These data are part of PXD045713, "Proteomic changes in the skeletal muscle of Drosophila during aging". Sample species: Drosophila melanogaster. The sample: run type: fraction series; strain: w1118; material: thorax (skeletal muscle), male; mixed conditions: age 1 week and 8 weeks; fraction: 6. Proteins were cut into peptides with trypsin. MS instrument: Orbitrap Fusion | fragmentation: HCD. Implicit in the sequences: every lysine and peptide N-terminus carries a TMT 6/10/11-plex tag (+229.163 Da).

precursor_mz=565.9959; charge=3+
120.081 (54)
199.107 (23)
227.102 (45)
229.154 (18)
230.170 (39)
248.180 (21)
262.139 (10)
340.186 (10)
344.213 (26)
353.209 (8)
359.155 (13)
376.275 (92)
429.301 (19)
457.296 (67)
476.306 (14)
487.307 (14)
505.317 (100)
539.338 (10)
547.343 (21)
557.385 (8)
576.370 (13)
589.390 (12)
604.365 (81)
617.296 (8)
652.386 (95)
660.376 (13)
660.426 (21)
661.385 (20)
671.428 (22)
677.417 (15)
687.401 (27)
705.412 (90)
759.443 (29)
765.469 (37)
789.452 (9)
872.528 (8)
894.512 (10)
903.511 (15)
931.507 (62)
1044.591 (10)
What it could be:
- NLFTPELFEK, 99%
Mods: only the fixed ones
Error: +0.6 ppm
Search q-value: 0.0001
Source protein: 17S U2 SnRNP complex component HTATSF1 (barc, Q7K204)
Residues: 421-430
Species: Drosophila melanogaster
Measured neutral mass: 1694.966 Da
Fragment ions: 376.28 -> y1+ | 505.32 -> y2+ | 652.39 -> y3+ | 765.47 -> y4+ | 894.51 -> y5+ | 344.21 -> b1+ | 457.30 -> b2+ | 604.37 -> b3+ | 705.41 -> b4+ | 931.51 -> b6+ | 1044.59 -> b7+ | 487.31 -> y2-H2O+ | 687.40 -> b4-H2O+ | 429.30 -> a2+ | 576.37 -> a3+ | 677.42 -> a4+ | 903.51 -> a6+ | 199.11 -> int. TP | 227.10 -> int. PE | 340.19 -> int. PEL | 120.08 -> immonium F | 230.17 -> intact tag